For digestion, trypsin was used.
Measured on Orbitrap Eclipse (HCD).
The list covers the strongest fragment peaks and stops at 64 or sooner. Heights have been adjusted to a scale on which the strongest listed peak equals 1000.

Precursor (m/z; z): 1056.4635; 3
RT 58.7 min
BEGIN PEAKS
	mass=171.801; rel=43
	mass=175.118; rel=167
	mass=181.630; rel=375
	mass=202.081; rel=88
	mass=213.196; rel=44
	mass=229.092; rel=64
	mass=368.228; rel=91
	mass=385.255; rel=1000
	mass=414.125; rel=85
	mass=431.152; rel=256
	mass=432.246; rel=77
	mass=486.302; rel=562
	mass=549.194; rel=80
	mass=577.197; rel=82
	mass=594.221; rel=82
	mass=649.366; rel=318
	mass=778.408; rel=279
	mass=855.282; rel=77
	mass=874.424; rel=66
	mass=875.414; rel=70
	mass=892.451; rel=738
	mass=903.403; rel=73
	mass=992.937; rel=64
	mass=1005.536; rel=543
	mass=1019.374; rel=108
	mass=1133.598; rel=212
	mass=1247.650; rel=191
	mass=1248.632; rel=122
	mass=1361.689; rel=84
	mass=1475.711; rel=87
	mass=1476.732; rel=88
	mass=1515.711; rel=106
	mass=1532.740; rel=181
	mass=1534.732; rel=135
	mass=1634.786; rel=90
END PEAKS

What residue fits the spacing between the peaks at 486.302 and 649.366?
Difference 163.064, in line with tyrosine (Y) (residue mass 163.063).

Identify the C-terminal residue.
Arginine (R)

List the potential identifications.
SNNDYYDFMVGNNTGNNNQLNEYTPLR
Confidence in the match: 99%

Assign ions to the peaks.
y1 at 175.118, b2 at 202.081, NN internal at 229.092, y3-NH3 at 368.228, y3 at 385.255, b4-NH3 at 414.125, b4 at 431.152, y4 at 486.302, b5 at 594.221, y5 at 649.366, y6 at 778.408, b7-NH3 at 855.282, y15^2 at 874.424, y7-NH3 at 875.414, y7 at 892.451, y8 at 1005.536, b8 at 1019.374, y9 at 1133.598, y10 at 1247.650, y11 at 1361.689, y12 at 1475.711, y13-NH3 at 1515.711, y13 at 1532.740

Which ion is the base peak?
The signal at m/z 385.255 is annotated y3: the last 3 residues (PLR), charge 1+.

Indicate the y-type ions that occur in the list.
y1, y3, y4, y5, y6, y7, y8, y9, y10, y11, y12, y13 and y15.